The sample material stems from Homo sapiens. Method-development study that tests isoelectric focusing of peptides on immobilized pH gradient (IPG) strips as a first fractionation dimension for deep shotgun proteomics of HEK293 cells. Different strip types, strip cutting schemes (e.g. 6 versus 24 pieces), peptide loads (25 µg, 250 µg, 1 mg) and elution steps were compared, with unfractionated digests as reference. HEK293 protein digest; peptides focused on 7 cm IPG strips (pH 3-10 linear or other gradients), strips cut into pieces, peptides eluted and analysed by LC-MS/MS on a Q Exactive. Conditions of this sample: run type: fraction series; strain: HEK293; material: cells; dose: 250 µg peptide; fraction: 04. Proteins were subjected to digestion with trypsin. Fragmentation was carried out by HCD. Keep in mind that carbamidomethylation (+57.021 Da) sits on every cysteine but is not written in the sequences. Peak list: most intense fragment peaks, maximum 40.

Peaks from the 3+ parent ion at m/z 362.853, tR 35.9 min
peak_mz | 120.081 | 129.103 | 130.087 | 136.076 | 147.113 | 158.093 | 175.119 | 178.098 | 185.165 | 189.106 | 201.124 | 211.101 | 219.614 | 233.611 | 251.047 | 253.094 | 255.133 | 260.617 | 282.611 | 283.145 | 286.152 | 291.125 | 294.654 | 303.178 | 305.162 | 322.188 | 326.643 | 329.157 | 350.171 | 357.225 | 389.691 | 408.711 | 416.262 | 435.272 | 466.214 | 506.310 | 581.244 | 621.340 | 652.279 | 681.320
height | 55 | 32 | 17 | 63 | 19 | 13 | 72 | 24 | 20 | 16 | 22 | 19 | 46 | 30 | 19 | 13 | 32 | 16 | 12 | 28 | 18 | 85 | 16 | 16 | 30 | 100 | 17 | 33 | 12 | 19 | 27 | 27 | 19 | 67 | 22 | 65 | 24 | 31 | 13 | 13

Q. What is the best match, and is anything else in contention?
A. [Carbamyl]-ERHDAIFR - high, 99%

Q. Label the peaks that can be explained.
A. y_1 = 175.119, y_2 = 322.188, y_3 = 435.272, y_4 = 506.310, y_5 = 621.340, b_2 = 329.157, b_3 = 466.214, b_3^2 = 233.611, b_4 = 581.244, b_4^2 = 291.125, b_5 = 652.279, b_5^2 = 326.643, y_1-NH3 = 158.093, y_2-NH3 = 305.162, b_4-NH3^2 = 282.611, internal-HD = 253.094, Imm-F = 120.081

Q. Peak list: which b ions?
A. b2, b3, b4 and b5.